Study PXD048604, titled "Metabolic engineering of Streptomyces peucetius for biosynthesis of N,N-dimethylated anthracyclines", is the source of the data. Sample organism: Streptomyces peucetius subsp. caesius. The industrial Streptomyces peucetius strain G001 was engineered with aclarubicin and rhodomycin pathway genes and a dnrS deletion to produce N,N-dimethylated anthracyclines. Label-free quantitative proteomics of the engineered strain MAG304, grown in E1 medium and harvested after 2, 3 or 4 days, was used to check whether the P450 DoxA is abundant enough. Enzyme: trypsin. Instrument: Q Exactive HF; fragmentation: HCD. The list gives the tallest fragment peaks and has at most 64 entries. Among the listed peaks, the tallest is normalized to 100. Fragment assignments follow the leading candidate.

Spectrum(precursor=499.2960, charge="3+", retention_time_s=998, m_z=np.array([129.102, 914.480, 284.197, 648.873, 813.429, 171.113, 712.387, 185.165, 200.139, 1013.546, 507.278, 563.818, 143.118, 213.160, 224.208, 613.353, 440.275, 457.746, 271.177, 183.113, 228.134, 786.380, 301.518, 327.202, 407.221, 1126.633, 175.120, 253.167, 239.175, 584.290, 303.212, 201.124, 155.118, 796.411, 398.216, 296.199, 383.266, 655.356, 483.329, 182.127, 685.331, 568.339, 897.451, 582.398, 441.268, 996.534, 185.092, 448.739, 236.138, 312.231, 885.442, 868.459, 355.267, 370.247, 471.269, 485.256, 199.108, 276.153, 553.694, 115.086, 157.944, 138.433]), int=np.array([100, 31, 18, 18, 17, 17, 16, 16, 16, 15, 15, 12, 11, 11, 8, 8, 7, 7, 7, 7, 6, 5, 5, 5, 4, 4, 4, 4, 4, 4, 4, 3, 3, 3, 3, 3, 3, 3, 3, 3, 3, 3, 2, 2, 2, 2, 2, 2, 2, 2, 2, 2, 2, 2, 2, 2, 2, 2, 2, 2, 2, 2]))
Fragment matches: y2+ +RK at 303.212 | y3+ +H at 440.275 | y4+ +Q at 568.339 | y5+ +S at 655.356 | y6+ +G at 712.387 | y7+ +T at 813.429 | y7++ at 407.221 | y8+ +T at 914.480 | y8++ at 457.746 | y9+ +V at 1013.546 | y9++ at 507.278 | y10+ +I at 1126.633 | y10++ at 563.818 | y11++ +V at 613.353 | y12++ +A at 648.873 | b2+ +AK at 200.139 | b3+ +A at 271.177 | b4+ +V at 370.247 | b5+ +I at 483.329 | b6+ +V at 582.398 | y1-H2O+ at 129.102 | y4-NH3++ at 276.153 | y7-NH3+ at 796.411 | y7-H2O++ at 398.216 | y8-NH3+ at 897.451 | y8-H2O++ at 448.739 | y9-NH3+ at 996.534 | b2-H2O+ at 182.127 | b2-NH3+ at 183.113 | b3-H2O+ at 253.167 | internal AV-CO at 143.118 | internal AV at 171.113 | internal VI-CO at 185.165 | internal VT at 201.124 | internal VI at 213.160 | internal AVI at 284.197 | internal VIV at 312.231 | internal AVIV at 383.266
Hits:
#1 AKAVIVTTGSQHRK (99%)
Mods: none
Mass error: +2.1 ppm
Share of listed intensity explained: 84%
Bond coverage: 11 of 13
Source protein: Thioredoxin reductase (trxB, A0ABY6I8M1)
Measured neutral mass: 1494.866 Da
Stretches of unproven order: A1-K2, R13-K14